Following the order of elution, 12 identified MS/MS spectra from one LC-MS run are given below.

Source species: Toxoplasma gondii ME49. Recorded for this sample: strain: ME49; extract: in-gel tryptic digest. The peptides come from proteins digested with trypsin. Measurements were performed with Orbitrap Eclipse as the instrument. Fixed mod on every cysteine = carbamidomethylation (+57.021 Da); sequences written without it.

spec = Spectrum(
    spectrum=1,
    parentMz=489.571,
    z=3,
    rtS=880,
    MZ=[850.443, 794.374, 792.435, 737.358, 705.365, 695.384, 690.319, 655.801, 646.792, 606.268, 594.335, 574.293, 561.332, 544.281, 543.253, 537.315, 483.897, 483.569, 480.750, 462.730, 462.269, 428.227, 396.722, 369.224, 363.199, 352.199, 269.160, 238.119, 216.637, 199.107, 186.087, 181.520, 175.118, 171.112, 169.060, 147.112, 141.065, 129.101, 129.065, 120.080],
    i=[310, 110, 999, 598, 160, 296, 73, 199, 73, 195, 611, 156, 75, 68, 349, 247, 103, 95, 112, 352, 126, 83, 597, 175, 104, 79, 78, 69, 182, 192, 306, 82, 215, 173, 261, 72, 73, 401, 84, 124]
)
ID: VRGDDFSEETRR
Confidence in the match: 0.99
Interpreted peaks: 175.12 (y1+); 216.64 (y3++); 462.73 (y7++); 606.27 (y10++); 428.23 (b4+); 543.25 (b5+); 690.32 (b6+); 646.79 (b11++); 544.28 (y4-NH3+); 120.08 (b2-NH3++); 483.57 (prec-H2O+++); 483.90 (prec-NH3+++)
Apparently also in the isolation window: GQPTGPAPPR, charge 2, m/z 489.26; its peaks: 186.09 (b2+); 369.22 (y3+); 537.32 (y5+); 594.34 (y6+); 695.38 (y7+); 792.44 (y8+)

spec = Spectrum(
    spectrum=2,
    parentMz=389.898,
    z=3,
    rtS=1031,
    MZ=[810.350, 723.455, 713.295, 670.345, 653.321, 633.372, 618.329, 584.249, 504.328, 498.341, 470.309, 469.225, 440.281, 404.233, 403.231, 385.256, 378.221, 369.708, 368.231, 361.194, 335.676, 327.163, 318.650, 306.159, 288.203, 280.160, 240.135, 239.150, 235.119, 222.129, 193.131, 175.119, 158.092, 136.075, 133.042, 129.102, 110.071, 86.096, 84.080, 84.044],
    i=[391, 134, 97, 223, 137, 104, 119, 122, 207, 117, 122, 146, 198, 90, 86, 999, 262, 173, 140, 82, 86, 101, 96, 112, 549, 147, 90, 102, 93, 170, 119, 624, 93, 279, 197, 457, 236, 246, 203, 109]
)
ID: CKRPQIPLR
Confidence in the match: 0.99
Interpreted peaks: 175.12 (y1+); 288.20 (y2+); 385.26 (y3+); 193.13 (y3++); 498.34 (y4+); 723.46 (y6+); 440.28 (y7++); 504.33 (y8++); 670.35 (b5+); 335.68 (b5++); 158.09 (y1-NH3+); 368.23 (y3-NH3+); 653.32 (b5-NH3+); 327.16 (b5-NH3++); 133.04 (a1+); 84.04 (imm(Q-NH3)); 84.08 (imm(K-NH3)); 86.10 (imm(L/I))
Apparently also in the isolation window: TQKPEDYMR, charge 3, m/z 389.85; its peaks: 306.16 (y2+); 469.23 (y3+); 584.25 (y4+); 713.30 (y5+); 810.35 (y6+)

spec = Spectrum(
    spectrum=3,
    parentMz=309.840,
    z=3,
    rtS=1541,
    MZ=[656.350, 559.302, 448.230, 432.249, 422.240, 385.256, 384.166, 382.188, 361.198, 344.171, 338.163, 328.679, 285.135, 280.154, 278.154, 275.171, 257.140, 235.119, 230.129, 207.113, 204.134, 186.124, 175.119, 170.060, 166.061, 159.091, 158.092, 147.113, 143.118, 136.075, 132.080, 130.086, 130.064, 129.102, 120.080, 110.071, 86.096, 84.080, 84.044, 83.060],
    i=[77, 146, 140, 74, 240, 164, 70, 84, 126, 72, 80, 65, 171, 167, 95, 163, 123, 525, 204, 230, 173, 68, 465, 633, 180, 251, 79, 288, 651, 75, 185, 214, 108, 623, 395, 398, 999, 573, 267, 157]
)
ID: TGIPHFAGK
Confidence in the match: 0.99
Interpreted peaks: 147.11 (y1+); 204.13 (y2+); 275.17 (y3+); 422.24 (y4+); 559.30 (y5+); 280.15 (y5++); 656.35 (y6+); 328.68 (y6++); 129.10 (y1-H2O+); 130.09 (y1-NH3+); 186.12 (y2-H2O+); 382.19 (internal PHF); 84.08 (imm(K-NH3)); 86.10 (imm(L/I)); 110.07 (imm(H)); 120.08 (imm(F))

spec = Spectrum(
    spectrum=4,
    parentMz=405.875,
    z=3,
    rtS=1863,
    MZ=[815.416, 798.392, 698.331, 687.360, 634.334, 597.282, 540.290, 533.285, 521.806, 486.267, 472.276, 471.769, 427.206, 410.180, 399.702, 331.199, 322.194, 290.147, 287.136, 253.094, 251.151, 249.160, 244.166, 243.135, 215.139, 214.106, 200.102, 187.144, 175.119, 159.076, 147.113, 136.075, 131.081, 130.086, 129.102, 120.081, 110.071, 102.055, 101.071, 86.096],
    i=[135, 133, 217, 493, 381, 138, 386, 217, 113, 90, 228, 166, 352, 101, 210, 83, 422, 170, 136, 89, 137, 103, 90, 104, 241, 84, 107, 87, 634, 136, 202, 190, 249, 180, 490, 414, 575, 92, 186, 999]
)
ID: IESAQFLHDR
Confidence in the match: 0.99
Interpreted peaks: 175.12 (y1+); 290.15 (y2+); 427.21 (y3+); 214.11 (y3++); 540.29 (y4+); 687.36 (y5+); 815.42 (y6+); 243.14 (b2+); 410.18 (y3-NH3+); 798.39 (y6-NH3+); 399.70 (y6-NH3++); 215.14 (a2+); 131.08 (internal SA-CO); 159.08 (internal SA); 200.10 (internal AQ); 251.15 (internal LH); 253.09 (internal HD); 287.14 (internal SAQ); 86.10 (imm(L/I)); 101.07 (imm(Q)); 102.06 (imm(E)); 110.07 (imm(H)); 120.08 (imm(F))

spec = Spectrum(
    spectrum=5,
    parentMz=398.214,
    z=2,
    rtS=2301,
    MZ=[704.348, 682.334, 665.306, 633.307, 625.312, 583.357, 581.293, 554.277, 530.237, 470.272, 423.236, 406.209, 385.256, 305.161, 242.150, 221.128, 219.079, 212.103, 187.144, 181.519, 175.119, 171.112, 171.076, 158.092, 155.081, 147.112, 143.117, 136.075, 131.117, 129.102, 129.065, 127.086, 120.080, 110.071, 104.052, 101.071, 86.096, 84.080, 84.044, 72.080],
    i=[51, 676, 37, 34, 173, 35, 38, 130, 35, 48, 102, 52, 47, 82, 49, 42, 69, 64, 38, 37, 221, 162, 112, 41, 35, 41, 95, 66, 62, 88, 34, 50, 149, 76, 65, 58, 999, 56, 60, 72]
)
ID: LGAMTFR
Confidence in the match: 0.99
Interpreted peaks: 175.12 (y1+); 423.24 (y3+); 554.28 (y4+); 625.31 (y5+); 682.33 (y6+); 171.11 (b2+); 242.15 (b3+); 158.09 (y1-NH3+); 305.16 (y2-NH3+); 406.21 (y3-NH3+); 665.31 (y6-NH3+); 143.12 (a2+); 101.07 (internal GA-CO); 129.07 (internal GA); 86.10 (imm(L/I)); 104.05 (imm(M)); 120.08 (imm(F))

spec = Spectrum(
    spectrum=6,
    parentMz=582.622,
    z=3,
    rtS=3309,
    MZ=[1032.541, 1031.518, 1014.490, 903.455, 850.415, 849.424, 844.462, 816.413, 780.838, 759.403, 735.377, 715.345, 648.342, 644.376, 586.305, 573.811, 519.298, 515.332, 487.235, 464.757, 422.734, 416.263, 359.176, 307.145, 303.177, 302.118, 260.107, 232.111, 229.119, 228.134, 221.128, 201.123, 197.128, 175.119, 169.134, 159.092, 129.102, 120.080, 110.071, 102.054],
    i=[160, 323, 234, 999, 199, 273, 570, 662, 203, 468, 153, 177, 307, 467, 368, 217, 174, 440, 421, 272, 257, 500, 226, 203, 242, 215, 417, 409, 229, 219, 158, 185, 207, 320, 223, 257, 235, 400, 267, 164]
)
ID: CVVQVEQSGDEVLQR
Confidence in the match: 0.99
Interpreted peaks: 175.12 (y1+); 303.18 (y2+); 416.26 (y3+); 515.33 (y4+); 644.38 (y5+); 759.40 (y6+); 816.41 (y7+); 903.46 (y8+); 1031.52 (y9+); 260.11 (b2+); 359.18 (b3+); 487.24 (b4+); 586.31 (b5+); 715.35 (b6+); 1014.49 (y9-NH3+); 735.38 (y13-NH3++); 232.11 (a2+); 201.12 (internal VE-CO); 228.13 (internal VQ); 229.12 (internal VE); 102.05 (imm(E))

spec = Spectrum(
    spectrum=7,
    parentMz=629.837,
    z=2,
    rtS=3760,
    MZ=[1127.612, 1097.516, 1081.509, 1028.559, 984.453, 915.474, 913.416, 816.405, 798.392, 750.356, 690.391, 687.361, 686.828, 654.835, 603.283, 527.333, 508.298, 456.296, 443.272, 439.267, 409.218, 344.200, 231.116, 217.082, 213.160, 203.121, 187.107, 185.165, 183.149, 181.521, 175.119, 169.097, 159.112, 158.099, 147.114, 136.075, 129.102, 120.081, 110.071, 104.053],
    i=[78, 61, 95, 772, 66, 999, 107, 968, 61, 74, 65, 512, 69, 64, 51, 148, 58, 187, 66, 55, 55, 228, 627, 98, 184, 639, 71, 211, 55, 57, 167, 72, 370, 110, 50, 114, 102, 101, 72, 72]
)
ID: MVIVECAPAIR
Confidence in the match: 0.99
Interpreted peaks: 175.12 (y1+); 456.30 (y4+); 527.33 (y5+); 687.36 (y6+); 816.41 (y7+); 915.47 (y8+); 1028.56 (y9+); 1127.61 (y10+); 231.12 (b2+); 344.20 (b3+); 443.27 (b4+); 439.27 (y4-NH3+); 798.39 (y7-H2O+); 203.12 (a2+); 169.10 (internal AP); 185.17 (internal VI-CO); 213.16 (internal VI); 104.05 (imm(M))

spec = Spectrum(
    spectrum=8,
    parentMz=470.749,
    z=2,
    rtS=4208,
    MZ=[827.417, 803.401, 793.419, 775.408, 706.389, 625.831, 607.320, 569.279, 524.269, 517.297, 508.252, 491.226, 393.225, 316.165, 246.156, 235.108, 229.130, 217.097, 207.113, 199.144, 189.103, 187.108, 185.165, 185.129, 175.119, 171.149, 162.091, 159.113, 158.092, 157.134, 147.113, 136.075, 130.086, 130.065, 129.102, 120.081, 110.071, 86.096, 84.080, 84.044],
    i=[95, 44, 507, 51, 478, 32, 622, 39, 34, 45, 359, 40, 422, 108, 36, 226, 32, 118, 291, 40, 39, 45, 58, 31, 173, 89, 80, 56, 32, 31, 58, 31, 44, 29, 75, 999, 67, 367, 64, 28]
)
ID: FSVVDFAR
Confidence in the match: 0.99
Interpreted peaks: 175.12 (y1+); 246.16 (y2+); 393.23 (y3+); 508.25 (y4+); 607.32 (y5+); 706.39 (y6+); 793.42 (y7+); 235.11 (b2+); 158.09 (y1-NH3+); 229.13 (y2-NH3+); 491.23 (y4-NH3+); 775.41 (y7-H2O+); 217.10 (b2-H2O+); 316.17 (b3-H2O+); 207.11 (a2+); 159.11 (internal SV-CO); 171.15 (internal VV-CO); 187.11 (internal SV); 199.14 (internal VV); 120.08 (imm(F))

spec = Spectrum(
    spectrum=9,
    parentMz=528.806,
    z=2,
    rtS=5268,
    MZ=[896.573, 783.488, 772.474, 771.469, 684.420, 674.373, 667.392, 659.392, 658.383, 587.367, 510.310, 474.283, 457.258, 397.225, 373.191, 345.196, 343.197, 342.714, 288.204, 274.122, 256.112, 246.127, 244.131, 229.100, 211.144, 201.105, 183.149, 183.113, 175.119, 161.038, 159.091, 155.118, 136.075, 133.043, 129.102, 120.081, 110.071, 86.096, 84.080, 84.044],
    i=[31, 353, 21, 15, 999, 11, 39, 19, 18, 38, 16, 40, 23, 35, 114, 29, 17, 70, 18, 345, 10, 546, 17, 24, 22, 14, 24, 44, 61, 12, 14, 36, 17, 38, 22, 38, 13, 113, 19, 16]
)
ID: CLVPLWLR
Confidence in the match: 0.99
Interpreted peaks: 175.12 (y1+); 288.20 (y2+); 474.28 (y3+); 587.37 (y4+); 684.42 (y5+); 342.71 (y5++); 783.49 (y6+); 896.57 (y7+); 274.12 (b2+); 373.19 (b3+); 457.26 (y3-NH3+); 667.39 (y5-NH3+); 256.11 (b2-H2O+); 133.04 (a1+); 246.13 (a2+); 345.20 (a3+); 183.15 (internal PL-CO); 211.14 (internal PL); 397.23 (internal PLW); 510.31 (internal PLWL); 86.10 (imm(L/I)); 159.09 (imm(W))

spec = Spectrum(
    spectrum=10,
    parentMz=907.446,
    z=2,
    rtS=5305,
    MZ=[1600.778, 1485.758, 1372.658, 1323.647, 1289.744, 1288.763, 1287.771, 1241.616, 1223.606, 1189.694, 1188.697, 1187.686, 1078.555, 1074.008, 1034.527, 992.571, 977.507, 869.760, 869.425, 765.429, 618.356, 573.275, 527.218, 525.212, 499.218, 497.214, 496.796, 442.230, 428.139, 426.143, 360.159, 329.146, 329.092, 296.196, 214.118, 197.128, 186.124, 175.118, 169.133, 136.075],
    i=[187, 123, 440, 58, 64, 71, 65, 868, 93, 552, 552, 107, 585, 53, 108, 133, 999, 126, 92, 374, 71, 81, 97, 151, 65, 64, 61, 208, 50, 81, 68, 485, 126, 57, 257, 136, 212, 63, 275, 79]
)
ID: NVDLMYTPDFGATITR
Confidence in the match: 0.99
Interpreted peaks: 175.12 (y1+); 618.36 (y6+); 765.43 (y7+); 977.51 (y9+); 1078.56 (y10+); 1241.62 (y11+); 1372.66 (y12+); 1485.76 (y13+); 1600.78 (y14+); 214.12 (b2+); 329.15 (b3+); 442.23 (b4+); 573.28 (b5+); 1223.61 (y11-H2O+); 186.12 (a2+); 360.16 (internal DLM); 136.08 (imm(Y))

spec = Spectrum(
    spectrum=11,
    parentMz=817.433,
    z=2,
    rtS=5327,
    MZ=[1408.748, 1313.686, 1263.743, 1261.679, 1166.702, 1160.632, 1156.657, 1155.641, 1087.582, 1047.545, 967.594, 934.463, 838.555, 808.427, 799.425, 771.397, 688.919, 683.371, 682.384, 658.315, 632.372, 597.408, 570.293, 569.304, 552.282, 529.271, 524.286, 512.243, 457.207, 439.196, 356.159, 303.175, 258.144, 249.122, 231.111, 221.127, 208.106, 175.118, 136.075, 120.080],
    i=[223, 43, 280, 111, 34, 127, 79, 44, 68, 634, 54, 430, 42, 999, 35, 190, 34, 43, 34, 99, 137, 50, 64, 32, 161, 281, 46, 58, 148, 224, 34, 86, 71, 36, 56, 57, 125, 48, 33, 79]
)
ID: QPFTILYLEPEQR
Confidence in the match: 0.99
Interpreted peaks: 175.12 (y1+); 303.18 (y2+); 529.27 (y4+); 658.32 (y5+); 771.40 (y6+); 934.46 (y7+); 1047.55 (y8+); 1160.63 (y9+); 1261.68 (y10+); 1408.75 (y11+); 512.24 (y4-NH3+); 208.11 (b2-H2O+); 356.16 (b3-NH3+); 457.21 (b4-NH3+); 569.30 (b5-H2O+); 570.29 (b5-NH3+); 683.37 (b6-NH3+); 1087.58 (b9-H2O+); 1313.69 (b11-H2O+); 808.43 (prec-H2O++); 221.13 (internal FT-CO); 231.11 (internal FT-H2O); 249.12 (internal FT); 120.08 (imm(F)); 136.08 (imm(Y))
Apparently also in the isolation window: TGVLPAQEQLPLLVR, charge 2, m/z 817.49; its peaks: 258.14 (b3+); 597.41 (y5+); 838.56 (y7+); 967.59 (y8+); 1263.74 (y11+)

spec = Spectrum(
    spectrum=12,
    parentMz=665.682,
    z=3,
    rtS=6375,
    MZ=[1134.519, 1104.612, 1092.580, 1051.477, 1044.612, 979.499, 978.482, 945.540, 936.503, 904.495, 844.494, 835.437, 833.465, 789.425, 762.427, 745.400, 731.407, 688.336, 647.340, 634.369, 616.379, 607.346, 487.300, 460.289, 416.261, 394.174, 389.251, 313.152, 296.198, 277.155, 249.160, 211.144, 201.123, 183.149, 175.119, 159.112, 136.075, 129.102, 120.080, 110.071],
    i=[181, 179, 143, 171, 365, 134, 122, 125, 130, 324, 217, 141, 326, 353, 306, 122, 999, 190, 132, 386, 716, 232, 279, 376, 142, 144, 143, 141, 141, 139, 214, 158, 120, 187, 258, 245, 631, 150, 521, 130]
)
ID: SATALGDGAFSLAAQFAVAAR
Confidence in the match: 0.90
Interpreted peaks: 175.12 (y1+); 416.26 (y4+); 487.30 (y5+); 634.37 (y6+); 762.43 (y7+); 833.47 (y8+); 904.50 (y9+); 1104.61 (y11+); 745.40 (y7-NH3+); 313.15 (b4-H2O+); 120.08 (imm(F))
Apparently also in the isolation window: SPIFQDFSETLDGVATIR, charge 3, m/z 666.01; its peaks: 389.25 (y3+); 460.29 (y4+); 616.38 (y6+); 731.41 (y7+); 844.49 (y8+); 945.54 (y9+); 1051.48 (b9+)